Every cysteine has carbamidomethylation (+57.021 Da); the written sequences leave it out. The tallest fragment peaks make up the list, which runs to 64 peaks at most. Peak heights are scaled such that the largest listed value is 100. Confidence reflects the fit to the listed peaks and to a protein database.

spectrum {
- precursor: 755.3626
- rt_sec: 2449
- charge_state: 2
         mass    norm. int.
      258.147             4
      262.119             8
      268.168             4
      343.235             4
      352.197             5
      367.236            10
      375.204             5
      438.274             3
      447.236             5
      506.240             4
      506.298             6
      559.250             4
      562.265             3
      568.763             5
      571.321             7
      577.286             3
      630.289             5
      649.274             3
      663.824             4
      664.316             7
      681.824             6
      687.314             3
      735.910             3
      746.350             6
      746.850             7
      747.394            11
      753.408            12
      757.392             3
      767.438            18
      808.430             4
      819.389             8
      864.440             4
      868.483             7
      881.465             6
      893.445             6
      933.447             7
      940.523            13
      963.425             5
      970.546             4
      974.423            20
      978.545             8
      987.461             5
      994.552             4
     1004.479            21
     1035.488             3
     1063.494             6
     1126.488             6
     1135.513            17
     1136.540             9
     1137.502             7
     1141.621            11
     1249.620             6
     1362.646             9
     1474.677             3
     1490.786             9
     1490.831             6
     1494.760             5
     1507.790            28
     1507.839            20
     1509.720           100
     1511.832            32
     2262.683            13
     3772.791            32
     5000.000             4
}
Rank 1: FNLMANKEDWNK
ID confidence: secure, 99%
Mods: none | Monoisotopic mass: 1508.7082 Da | Matched intensity: 37% | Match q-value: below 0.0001 | Precursor neutral mass: 1508.711 Da
Fragment assignments: 262.119 b2, 375.204 b3, 447.236 y3, 506.240 b4, 559.250 y9-H2O²⁺, 562.265 y4, 577.286 b5, 681.824 y11²⁺, 746.350 parent-H2O²⁺, 746.850 parent-NH3²⁺, 819.389 y6, 933.447 y7, 987.461 y8-NH3, 1004.479 y8, 1035.488 a9, 1063.494 b9, 1135.513 y9, 1362.646 y11, 1509.720 parent

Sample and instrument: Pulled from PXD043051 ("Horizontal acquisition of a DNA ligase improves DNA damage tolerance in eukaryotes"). The material is from Adineta vaga. The sample: material: whole animal soluble protein extract. Digestion enzyme: trypsin. The measurements were made on timsTOF Pro.